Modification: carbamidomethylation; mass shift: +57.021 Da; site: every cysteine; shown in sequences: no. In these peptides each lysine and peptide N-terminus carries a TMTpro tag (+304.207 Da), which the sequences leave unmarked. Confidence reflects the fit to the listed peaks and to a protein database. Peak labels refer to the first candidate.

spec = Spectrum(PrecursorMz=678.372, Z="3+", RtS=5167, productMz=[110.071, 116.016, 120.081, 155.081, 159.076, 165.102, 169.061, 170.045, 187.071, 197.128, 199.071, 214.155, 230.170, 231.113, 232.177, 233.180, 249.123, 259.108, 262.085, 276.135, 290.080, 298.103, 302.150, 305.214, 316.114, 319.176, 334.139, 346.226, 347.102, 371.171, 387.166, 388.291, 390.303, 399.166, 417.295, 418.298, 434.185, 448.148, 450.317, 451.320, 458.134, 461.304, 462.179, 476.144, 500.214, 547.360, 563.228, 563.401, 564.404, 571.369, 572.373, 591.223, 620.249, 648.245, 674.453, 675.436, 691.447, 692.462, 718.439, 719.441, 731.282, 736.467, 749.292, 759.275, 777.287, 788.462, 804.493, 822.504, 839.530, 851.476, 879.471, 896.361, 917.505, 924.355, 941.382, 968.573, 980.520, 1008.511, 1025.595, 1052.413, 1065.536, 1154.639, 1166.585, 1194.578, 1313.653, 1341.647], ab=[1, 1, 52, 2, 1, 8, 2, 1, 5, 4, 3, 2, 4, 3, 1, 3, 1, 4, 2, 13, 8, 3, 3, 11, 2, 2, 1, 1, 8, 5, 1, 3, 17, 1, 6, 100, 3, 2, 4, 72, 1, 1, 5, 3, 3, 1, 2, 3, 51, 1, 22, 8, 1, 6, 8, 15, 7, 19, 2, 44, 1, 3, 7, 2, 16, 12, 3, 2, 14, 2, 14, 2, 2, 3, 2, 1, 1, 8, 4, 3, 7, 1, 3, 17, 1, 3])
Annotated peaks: 451.320 is y1 +K | 564.404 is y2 +I | 692.462 is y3 +Q | 839.530 is y4 +F | 968.573 is y5 +E | 1025.595 is y6 +G | 1154.639 is y7 +E | 418.298 is b1 +I | 572.373 is b3 +PG | 719.441 is b4 +F | 879.471 is b5 +C | 1008.511 is b6 +E | 1065.536 is b7 +G | 1194.578 is b8 +E | 1341.647 is b9 +F | 674.453 is y3-H2O | 675.436 is y3-NH3 | 822.504 is y4-NH3 | 390.303 is a1 | 691.447 is a4 | 851.476 is a5 | 980.520 is a6 | 1166.585 is a8 | 1313.653 is a9 | 155.081 is int PG | 159.076 is int EG-CO | 169.061 is int EG-H2O | 187.071 is int EG | 262.085 is int CE-CO | 276.135 is int FQ | 290.080 is int CE | 298.103 is int EGE-H2O | 302.150 is int PGF | 316.114 is int EGE | 334.139 is int GEF | 347.102 is int CEG | 462.179 is int PGFC | 476.144 is int CEGE | 591.223 is int PGFCE | 648.245 is int PGFCEG | 120.081 is imm. F | 305.214 is tag ion
Peptide matches:
- IPGFCEGEFQIK 99%
Calculated monoisotopic mass: 2032.0949 Da | Share of listed intensity explained: 81% | Protein match: Serine incorporator 3 (Serinc3, Q5U2V2) | Taxon: Rattus norvegicus | Residues the ladder does not order: P2-G3

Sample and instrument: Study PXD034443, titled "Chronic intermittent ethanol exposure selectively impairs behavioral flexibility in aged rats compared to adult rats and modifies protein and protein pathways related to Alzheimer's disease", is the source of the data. The sample under study is from Rattus norvegicus. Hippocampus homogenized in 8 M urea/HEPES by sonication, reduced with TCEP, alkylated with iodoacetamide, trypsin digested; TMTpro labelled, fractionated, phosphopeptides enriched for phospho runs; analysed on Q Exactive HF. Experimental condition: material: hippocampus; time: aged (70 weeks old at start); tmt mix: ethanol gavage and water gavage rats; fraction: 9. Proteins were subjected to digestion with trypsin. The instrument used was Q Exactive HF.